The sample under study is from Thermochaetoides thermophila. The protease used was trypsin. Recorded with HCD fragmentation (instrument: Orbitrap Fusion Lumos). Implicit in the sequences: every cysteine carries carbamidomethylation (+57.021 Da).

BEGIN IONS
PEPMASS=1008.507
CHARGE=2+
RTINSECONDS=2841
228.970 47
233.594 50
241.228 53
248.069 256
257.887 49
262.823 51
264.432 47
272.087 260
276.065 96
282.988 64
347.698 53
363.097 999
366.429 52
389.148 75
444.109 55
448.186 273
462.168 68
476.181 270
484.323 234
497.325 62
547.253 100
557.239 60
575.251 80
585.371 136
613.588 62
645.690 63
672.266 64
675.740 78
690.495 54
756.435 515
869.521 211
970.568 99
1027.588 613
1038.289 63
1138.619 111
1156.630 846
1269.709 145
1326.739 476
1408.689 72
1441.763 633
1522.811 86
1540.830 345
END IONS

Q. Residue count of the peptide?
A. The peptide is 19 residues long.

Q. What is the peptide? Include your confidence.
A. SCDIVDGIEGTIGNTPLVR
Confidence: 0.99

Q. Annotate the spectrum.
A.
* 248.069 = b2
* 276.065 = int. CD
* 363.097 = b3
* 389.148 = int. CDI
* 448.186 = a4
* 476.181 = b4
* 484.323 = y4
* 547.253 = a5
* 557.239 = b5-18
* 575.251 = b5
* 585.371 = y5
* 672.266 = b6-18
* 756.435 = y7
* 869.521 = y8
* 970.568 = y9
* 1027.588 = y10
* 1138.619 = y11-18
* 1156.630 = y11
* 1269.709 = y12
* 1326.739 = y13
* 1441.763 = y14
* 1522.811 = y15-18
* 1540.830 = y15

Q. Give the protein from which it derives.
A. Cysteine synthase 2 (CTHT_0060870, G0SF56, Chaetomium thermophilum), residues 79 to 97.

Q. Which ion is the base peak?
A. That peak, m/z 363.097, is b3: the first 3 residues (SCD), charge 1+.

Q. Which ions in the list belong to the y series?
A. y4, y5, y7, y8, y9, y10, y11, y12, y13, y14 and y15.

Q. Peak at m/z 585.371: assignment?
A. You are looking at y5 at m/z 585.371, which corresponds to the last 5 residues (TPLVR), charge 1+.